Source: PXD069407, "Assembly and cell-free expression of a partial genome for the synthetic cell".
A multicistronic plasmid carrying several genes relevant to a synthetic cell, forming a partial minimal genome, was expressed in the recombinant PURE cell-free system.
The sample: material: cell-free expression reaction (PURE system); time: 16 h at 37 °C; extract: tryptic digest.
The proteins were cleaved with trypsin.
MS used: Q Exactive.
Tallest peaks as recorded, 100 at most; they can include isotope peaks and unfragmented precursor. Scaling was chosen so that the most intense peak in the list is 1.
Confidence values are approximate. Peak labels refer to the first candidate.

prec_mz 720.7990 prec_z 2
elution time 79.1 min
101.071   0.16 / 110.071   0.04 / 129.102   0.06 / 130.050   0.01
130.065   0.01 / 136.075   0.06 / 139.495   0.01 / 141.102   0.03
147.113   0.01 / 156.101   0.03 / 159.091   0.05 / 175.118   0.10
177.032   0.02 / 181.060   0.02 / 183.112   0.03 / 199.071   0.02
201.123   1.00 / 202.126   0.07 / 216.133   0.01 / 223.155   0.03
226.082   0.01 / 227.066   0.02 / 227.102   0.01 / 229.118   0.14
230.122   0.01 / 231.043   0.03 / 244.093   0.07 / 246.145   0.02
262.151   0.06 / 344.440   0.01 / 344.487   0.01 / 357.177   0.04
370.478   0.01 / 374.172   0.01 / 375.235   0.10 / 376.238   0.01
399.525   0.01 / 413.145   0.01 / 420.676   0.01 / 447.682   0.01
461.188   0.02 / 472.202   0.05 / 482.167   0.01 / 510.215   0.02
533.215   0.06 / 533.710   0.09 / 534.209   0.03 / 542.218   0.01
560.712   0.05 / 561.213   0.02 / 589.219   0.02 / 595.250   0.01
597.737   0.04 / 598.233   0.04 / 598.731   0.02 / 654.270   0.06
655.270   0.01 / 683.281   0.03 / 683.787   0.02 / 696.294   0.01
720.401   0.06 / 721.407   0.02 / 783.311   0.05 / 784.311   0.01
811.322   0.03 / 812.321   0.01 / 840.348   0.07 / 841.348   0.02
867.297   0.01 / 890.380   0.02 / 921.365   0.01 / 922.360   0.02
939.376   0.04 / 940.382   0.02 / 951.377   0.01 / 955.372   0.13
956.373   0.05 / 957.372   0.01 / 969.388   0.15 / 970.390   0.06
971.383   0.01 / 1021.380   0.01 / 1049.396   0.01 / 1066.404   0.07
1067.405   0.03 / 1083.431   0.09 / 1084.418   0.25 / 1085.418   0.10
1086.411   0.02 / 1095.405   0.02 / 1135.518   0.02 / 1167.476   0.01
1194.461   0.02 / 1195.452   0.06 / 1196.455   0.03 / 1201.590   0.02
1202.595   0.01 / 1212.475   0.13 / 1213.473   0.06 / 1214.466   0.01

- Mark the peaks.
  y1 +R = 175.118, y2 +S = 262.151, y3 +I = 375.235, y4 +C(+305.07) = 783.311, y5 +W = 969.388, y6 +D = 1084.418, y7 +Q = 1212.475, b2 +DI = 229.118, b3 +Q = 357.177, b4 +D = 472.202, y5-H2O = 951.377, y6-H2O = 1066.404, y6-H2O++ = 533.710, y7-H2O = 1194.461, y7-NH3 = 1195.452, y7-H2O++ = 597.737, y7-NH3++ = 598.233, a2 = 201.123, int QD = 244.093, imm. Q = 101.071, imm. W = 159.091, a2 M+1 = 202.126, b2 M+1 = 230.122, y3 M+1 = 376.238, y6-H2O++ M+1 = 534.209, y7-NH3++ M+1 = 598.731, y4 M+1 = 784.311, y5 M+1 = 970.390, y6-H2O M+1 = 1067.405, y6 M+1 = 1085.418, y7-NH3 M+1 = 1196.455, y7 M+1 = 1213.473, y7 M+2 = 1214.466

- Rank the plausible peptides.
  1. DIQDWC(+305.07)ISR	fairly confident

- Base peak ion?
  The ion a2 gives the peak at m/z 201.123; it corresponds to the first 2 residues (DI), charge 1+, minus CO.

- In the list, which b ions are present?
  b2, b3 and b4.

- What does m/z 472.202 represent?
  m/z 472.202 is labelled b4, which refers to the first 4 residues (DIQD), charge 1+.

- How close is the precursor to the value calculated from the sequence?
  The theoretical m/z is 720.7978, which gives an error of +1.7 ppm.